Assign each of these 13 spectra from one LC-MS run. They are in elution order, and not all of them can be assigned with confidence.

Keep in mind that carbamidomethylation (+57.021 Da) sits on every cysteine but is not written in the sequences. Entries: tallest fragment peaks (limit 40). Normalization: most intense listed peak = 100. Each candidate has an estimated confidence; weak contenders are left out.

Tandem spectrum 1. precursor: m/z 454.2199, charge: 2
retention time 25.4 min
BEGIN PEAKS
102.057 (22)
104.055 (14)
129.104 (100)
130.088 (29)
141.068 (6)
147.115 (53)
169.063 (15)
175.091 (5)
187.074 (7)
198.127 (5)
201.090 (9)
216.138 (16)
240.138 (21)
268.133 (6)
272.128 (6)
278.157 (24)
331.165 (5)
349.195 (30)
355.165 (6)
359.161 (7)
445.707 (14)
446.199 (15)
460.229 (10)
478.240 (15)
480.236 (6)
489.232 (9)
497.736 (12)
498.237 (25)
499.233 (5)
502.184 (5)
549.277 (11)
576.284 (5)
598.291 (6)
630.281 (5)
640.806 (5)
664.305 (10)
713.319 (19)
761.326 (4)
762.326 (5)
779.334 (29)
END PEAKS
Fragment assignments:
102.057 imm(E)
104.055 imm(M)
129.104 y1-H2O
130.088 y1-NH3
147.115 y1
187.074 internal DA
201.090 internal AE
216.138 a2
272.128 internal AEA
278.157 y2
331.165 a3
349.195 y3
359.161 b3
445.707 p-NH3²⁺
460.229 y4-H2O
478.240 y4
549.277 y5
630.281 b6
664.305 y6
761.326 b7
779.334 y7
Candidates, best first:
* KDDAEAMK (firm)
Elemental formula: C36H62N10O15S
Precursor mass error: +14.9 ppm
Bond coverage: 7 of 7
Protein's organism: Carnobacterium divergens
Precursor neutral mass: 906.425 Da

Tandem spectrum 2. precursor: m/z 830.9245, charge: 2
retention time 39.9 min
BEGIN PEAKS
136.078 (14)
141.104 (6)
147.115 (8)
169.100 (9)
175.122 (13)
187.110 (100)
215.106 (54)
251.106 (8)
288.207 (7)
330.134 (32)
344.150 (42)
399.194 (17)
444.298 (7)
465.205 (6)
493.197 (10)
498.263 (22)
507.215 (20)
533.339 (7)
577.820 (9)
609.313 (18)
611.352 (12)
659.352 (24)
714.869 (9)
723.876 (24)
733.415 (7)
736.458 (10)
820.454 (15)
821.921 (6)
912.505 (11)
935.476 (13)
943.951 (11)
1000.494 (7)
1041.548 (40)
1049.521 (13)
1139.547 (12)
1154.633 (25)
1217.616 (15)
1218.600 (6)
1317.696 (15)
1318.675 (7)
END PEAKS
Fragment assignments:
136.078 imm(Y)
175.122 y1
187.110 a2
215.106 b2
288.207 y2
344.150 b3
444.298 y4
507.215 b4
577.820 y10²⁺
659.352 y11²⁺
714.869 y12-H2O²⁺
723.876 y12²⁺
821.921 p-H2O²⁺
912.505 y8
1041.548 y9
1154.633 y10
1317.696 y11
Candidates, best first:
* DVEYIED[Dehydrated]DKQGVIR (tentative)
* DVEYIEDD[Dehydrated]KQGVIR (tentative)
Same sequence; the site is what is uncertain.
Protein's organism: Carnobacterium divergens
Precursor neutral mass: 1659.834 Da

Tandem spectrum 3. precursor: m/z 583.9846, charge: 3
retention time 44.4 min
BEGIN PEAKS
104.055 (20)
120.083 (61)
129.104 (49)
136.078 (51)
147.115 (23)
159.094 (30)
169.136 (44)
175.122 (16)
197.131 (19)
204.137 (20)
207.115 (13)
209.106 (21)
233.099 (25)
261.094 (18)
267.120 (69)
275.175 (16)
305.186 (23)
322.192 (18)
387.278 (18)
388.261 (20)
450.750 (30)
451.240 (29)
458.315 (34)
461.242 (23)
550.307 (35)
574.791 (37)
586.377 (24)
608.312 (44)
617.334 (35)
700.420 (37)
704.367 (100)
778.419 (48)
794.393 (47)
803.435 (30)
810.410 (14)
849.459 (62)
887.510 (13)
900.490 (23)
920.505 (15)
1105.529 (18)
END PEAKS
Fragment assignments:
129.104 y1-H2O
147.115 y1
209.106 b2
275.175 y3
322.192 b3
388.261 y4
450.750 y10²⁺
451.240 b4
550.307 b5
617.334 y7
704.367 y8
778.419 b7
803.435 y9
849.459 b8
900.490 y10
Candidates, best first:
* AHIEVLDAPVSGGDLGAK as its M+1 isotope (firm)
Elemental formula: C76H125N21O26
Bond coverage: 12 of 17
Protein's organism: Carnobacterium divergens
Precursor neutral mass: 1748.932 Da (M+1 peak)

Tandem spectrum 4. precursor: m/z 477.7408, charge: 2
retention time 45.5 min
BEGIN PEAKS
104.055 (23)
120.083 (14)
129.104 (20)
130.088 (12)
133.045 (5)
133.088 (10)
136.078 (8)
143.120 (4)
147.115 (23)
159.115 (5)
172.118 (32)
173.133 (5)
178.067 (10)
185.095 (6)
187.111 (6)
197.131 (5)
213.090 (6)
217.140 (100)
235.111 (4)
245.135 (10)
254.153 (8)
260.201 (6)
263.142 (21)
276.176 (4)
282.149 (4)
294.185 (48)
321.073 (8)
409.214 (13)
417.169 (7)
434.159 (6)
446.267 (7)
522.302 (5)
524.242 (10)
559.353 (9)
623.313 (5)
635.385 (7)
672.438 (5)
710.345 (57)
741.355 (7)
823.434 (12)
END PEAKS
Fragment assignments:
104.055 imm(M)
120.083 imm(F)
129.104 y1-H2O
130.088 y1-NH3
147.115 y1
159.115 internal SV-CO
187.111 internal SV
217.140 a2
245.135 b2
276.176 y2-H2O
294.185 y2
409.214 y3
417.169 internal SVN[Deamidated]D
524.242 y4
623.313 y5
710.345 y6
823.434 y7
Candidates, best first:
* MISVN[Deamidated]DFK (firm)
Elemental formula: C42H67N9O14S
Precursor mass error: +14.9 ppm
Bond coverage: 7 of 7
Precursor neutral mass: 953.467 Da

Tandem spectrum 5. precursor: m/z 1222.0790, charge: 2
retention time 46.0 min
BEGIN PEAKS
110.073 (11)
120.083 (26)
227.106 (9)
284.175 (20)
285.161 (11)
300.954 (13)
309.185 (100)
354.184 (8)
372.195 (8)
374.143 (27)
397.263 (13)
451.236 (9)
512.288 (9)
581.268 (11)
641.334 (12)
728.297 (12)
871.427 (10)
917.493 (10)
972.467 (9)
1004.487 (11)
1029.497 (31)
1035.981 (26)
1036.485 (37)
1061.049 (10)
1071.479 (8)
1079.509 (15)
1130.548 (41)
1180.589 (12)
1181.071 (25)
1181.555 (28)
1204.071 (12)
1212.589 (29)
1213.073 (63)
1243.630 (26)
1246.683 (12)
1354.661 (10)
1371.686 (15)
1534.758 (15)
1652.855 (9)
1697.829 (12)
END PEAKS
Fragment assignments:
110.073 imm(H)
227.106 internal PE
284.175 y2
285.161 b3
354.184 b4-H2O
372.195 b4
374.143 internal PEM[Oxidation]
397.263 y3
451.236 b5-H2O
512.288 y4
581.268 b6-NH3
641.334 y5
728.297 b7-NH3
871.427 y7
972.467 y8
1029.497 y9
1035.981 y17²⁺
1036.485 y17²⁺+i
1079.509 y18²⁺
1130.548 y10
1212.589 p-H2O²⁺
1213.073 p-NH3²⁺
1243.630 y11
1354.661 y12-NH3
1371.686 y12
1534.758 y13
1697.829 y14
Candidates, best first:
* QGVSPEM[Oxidation]YYQLTGTTEEDLHK as its M+1 isotope (firm)
Elemental formula: C105H160N26O39S
Bond coverage: 14 of 20
Protein's organism: Carnobacterium divergens
Precursor neutral mass: 2442.143 Da (M+1 peak)

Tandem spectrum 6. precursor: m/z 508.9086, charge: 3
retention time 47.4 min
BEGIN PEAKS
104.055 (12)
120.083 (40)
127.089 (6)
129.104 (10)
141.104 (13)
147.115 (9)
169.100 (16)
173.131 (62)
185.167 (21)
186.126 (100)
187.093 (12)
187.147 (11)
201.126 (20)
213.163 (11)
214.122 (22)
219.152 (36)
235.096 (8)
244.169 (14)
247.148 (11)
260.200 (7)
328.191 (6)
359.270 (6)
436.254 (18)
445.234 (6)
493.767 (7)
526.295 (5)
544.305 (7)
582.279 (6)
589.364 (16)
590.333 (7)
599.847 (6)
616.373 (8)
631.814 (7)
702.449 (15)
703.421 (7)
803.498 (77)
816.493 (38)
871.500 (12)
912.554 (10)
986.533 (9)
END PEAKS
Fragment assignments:
104.055 imm(M)
120.083 imm(F)
147.115 y1
235.096 a2
244.169 y2
582.279 y9²⁺
631.814 y10²⁺
Candidates, best first:
* MMVFDHYEDLPK (tentative)
Precursor neutral mass: 1523.704 Da

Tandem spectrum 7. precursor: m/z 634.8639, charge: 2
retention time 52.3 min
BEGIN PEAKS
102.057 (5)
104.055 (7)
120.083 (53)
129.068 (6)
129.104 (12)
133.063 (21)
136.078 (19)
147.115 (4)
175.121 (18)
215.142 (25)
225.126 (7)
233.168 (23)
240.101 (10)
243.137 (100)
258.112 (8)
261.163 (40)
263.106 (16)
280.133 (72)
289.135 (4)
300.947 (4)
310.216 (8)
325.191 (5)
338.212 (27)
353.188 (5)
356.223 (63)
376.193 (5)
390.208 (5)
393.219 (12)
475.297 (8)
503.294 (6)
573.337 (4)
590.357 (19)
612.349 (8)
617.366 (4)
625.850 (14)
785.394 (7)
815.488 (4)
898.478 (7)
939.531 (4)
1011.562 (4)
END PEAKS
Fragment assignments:
104.055 imm(M)
120.083 imm(F)
136.078 imm(Y)
175.121 y1
261.163 b5-H2O²⁺
289.135 y2-NH3
625.850 p-NH3²⁺
815.488 b7
Candidates, best first:
* RATPLLYFMR as its M+1 isotope (speculative)
Precursor neutral mass: 1267.713 Da (M+1 peak)

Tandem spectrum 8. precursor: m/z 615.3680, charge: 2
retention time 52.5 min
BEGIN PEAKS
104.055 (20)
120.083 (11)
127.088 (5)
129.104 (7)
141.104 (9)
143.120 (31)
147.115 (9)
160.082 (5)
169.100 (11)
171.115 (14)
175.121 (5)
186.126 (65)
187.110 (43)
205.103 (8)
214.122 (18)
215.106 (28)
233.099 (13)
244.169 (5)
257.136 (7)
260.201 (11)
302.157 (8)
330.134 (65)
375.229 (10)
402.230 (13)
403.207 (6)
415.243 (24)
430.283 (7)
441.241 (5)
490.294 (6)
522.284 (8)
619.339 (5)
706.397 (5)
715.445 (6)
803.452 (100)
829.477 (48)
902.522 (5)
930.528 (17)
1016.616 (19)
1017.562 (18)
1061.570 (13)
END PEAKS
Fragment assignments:
129.104 y1-H2O
147.115 y1
186.126 a2
214.122 b2
260.201 y2
375.229 y3
715.445 y6
1016.616 y9
Candidates, best first:
* NVSTINLLN[Deamidated]IK (fair)
* NVSTIN[Deamidated]LLNIK (speculative)
Same sequence; the site is what is uncertain.
Precursor neutral mass: 1228.721 Da

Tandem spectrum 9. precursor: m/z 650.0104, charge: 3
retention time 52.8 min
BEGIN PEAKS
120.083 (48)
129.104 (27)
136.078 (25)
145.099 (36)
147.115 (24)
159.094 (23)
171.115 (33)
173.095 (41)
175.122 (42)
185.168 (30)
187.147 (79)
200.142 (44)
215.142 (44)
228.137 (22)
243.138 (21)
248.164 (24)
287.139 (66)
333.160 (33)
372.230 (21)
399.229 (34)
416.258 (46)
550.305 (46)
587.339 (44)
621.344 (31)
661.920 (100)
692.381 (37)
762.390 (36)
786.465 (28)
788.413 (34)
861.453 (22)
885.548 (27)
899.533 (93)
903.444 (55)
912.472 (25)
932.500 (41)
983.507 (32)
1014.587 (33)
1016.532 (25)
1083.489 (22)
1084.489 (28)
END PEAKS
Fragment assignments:
159.094 imm(W)
175.122 y1
399.229 internal DVAI
550.305 b5
587.339 y4
762.390 b7
788.413 y6
861.453 b8
903.444 y7
932.500 b9
1016.532 y8
Candidates, best first:
* VHELAPDVAIDSNPLW[Oxidation]R (fair)
Precursor neutral mass: 1947.009 Da

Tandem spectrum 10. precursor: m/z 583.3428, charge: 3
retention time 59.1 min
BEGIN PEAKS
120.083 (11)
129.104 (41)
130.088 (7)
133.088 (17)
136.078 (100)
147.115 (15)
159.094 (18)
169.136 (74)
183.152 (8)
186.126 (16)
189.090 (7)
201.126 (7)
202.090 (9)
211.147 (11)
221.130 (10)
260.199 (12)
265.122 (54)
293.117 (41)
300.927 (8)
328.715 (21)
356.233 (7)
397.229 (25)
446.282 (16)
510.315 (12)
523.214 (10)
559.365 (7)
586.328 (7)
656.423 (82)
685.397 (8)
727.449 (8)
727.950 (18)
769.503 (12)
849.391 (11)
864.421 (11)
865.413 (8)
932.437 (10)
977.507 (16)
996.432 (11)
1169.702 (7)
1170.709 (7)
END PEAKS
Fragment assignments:
129.104 y1-H2O
130.088 y1-NH3
136.078 imm(Y)
147.115 y1
159.094 imm(W)
183.152 internal LP-CO
186.126 internal GK
201.126 internal SL
211.147 internal LP
260.199 y2
265.122 a2
293.117 b2
328.715 y5²⁺
356.233 internal VGKA
397.229 internal PLW
446.282 y3
510.315 internal LPLW
559.365 y4
656.423 y5
727.449 y13²⁺
727.950 y13²⁺+i
769.503 y6
864.421 b8
977.507 b9
1169.702 y10
1170.709 y10+i
Candidates, best first:
* YEVGKAESLLPLWLK as its M+2 isotope (firm)
Elemental formula: C84H132N18O22
Bond coverage: 9 of 14
Precursor neutral mass: 1747.007 Da (M+2 peak)

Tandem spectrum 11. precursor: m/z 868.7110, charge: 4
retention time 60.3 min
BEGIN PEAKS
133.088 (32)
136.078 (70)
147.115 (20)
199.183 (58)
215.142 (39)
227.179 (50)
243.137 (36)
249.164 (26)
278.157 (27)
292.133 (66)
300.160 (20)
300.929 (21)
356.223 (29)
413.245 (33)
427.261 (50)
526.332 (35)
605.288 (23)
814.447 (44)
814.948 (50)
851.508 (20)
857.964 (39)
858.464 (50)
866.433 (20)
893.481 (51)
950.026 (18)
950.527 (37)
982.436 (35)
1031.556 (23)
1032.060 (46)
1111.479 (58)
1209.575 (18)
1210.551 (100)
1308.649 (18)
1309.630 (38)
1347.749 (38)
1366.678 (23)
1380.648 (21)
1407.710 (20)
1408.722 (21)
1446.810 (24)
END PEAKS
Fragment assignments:
136.078 imm(Y)
147.115 y1
215.142 a2
243.137 b2
278.157 y2
427.261 internal IDVV
605.288 b11²⁺
814.447 y14²⁺
814.948 y14²⁺+i
857.964 y15²⁺
858.464 y15²⁺+i
893.481 y16²⁺
950.026 y17²⁺
950.527 y17²⁺+i
1031.556 y18²⁺
1032.060 y18²⁺+i
1209.575 b11
1308.649 b12
1407.710 b13
1408.722 b13+i
Candidates, best first:
* LEDFANHPGIDVVYIASPNSLHFQQALTLMK as its M+3 isotope (good)
Elemental formula: C158H242N40O46S
Bond coverage: 10 of 30
Precursor neutral mass: 3470.815 Da (M+3 peak)

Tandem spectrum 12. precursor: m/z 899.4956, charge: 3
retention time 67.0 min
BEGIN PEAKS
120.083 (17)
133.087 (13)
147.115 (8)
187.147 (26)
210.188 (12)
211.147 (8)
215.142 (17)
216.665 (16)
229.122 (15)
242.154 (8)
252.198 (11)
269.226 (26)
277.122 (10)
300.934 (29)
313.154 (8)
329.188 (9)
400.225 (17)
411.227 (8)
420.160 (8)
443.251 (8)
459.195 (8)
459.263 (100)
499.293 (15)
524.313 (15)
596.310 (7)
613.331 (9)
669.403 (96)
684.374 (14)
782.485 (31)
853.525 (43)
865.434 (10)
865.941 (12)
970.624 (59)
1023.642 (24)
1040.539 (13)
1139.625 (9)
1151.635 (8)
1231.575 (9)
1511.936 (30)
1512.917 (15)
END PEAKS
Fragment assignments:
120.083 imm(F)
147.115 y1
187.147 a2
211.147 internal LP
215.142 b2
229.122 internal EV
242.154 internal GIA
277.122 internal FE
313.154 internal PSQ
329.188 b3
400.225 b4
459.263 y4
499.293 b5
596.310 b6-NH3
613.331 b6
669.403 y6
684.374 b7
782.485 y7
853.525 y8
1023.642 y10
1040.539 b10
1139.625 b11
Candidates, best first:
* TLNAVNAINEVFEEQGIALPLPSQK as its M+1 isotope (firm)
Elemental formula: C120H195N31O39
Bond coverage: 14 of 24
Protein's organism: Carnobacterium divergens
Precursor neutral mass: 2695.465 Da (M+1 peak)

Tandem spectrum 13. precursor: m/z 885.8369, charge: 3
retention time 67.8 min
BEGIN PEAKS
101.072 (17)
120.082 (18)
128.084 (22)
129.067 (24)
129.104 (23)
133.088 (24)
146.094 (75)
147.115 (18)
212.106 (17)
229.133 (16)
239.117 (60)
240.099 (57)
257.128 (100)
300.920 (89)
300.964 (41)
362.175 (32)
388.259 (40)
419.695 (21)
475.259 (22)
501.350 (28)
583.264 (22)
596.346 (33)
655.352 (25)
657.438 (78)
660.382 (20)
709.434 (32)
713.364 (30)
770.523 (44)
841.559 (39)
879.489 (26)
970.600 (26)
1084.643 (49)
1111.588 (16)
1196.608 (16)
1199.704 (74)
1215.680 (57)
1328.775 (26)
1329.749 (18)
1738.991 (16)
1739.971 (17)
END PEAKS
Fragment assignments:
101.072 a1
129.104 y1-H2O
147.115 y1
229.133 a2
239.117 b2-H2O
240.099 b2-NH3
257.128 b2
362.175 internal PTY
388.259 y4
475.259 internal PTYI
501.350 y5
655.352 b12-NH3²⁺
657.438 y7
660.382 internal PTYIGK
713.364 b6-H2O
770.523 y8
841.559 y9
879.489 p-H2O³⁺
970.600 y10
1084.643 y11
1196.608 b11-NH3
1199.704 y23²⁺
1215.680 y12
1328.775 y13
1738.991 y17
Candidates, best first:
* QQPTYIGKPEAIIMNEALGVIGLAK as its M+1 isotope (good)
Elemental formula: C120H200N30O35S
Bond coverage: 12 of 24
Precursor neutral mass: 2654.489 Da (M+1 peak)

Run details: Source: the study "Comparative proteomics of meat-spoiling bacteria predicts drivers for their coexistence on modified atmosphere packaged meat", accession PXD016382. The sample: material: bacterial cells; medium: meat simulation medium; time: exponential growth phase. Proteolysis was carried out with trypsin. MS/MS on Q Exactive HF-X, fragmentation by HCD.